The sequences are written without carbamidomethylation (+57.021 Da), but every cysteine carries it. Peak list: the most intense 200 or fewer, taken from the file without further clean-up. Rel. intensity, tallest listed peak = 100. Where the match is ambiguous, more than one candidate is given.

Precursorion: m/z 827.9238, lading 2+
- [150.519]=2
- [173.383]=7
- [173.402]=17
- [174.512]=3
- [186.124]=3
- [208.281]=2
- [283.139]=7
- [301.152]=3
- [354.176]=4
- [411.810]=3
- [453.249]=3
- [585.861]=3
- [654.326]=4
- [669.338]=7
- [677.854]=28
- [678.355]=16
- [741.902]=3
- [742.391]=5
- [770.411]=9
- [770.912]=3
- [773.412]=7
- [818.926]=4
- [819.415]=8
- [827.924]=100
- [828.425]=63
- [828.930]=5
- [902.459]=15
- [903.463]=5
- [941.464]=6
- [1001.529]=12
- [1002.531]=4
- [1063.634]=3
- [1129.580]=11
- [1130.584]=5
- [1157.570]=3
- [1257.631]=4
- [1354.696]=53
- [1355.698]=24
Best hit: DGKPQQVEGEELLGR
Confidence in the match: 99%
Chemical formula: C69H115N21O26 | Backbone bonds with an ion: 8 of 14 | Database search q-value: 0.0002 | Organism: Ferrimicrobium acidiphilum
Peak annotations:
186.124	internal GK
283.139	b3-H2O
301.152	b3
354.176	internal PQQ
453.249	internal PQQV
654.326	b6
669.338	y12-NH3^2
677.854	y12^2
678.355	y12^2 M+1
741.902	y13^2
770.411	y14^2
770.912	y14^2 M+1
773.412	y7
818.926	p-H2O^2
819.415	p-NH3^2
827.924	p^2
828.425	p^2 M+1
828.930	p^2 M+2
902.459	y8
903.463	y8 M+1
1001.529	y9
1002.531	y9 M+1
1129.580	y10
1130.584	y10 M+1
1257.631	y11
1354.696	y12
1355.698	y12 M+1

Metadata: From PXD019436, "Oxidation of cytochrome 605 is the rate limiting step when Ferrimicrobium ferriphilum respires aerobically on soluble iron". Sample from Ferrimicrobium acidiphilum DSM 19497. The sample: run type: fraction series; strain: DSM 19497; material: cells; fraction: basic reverse phase fraction 03. Digestion: trypsin. The instrument was Orbitrap Fusion, and the fragmentation method was HCD.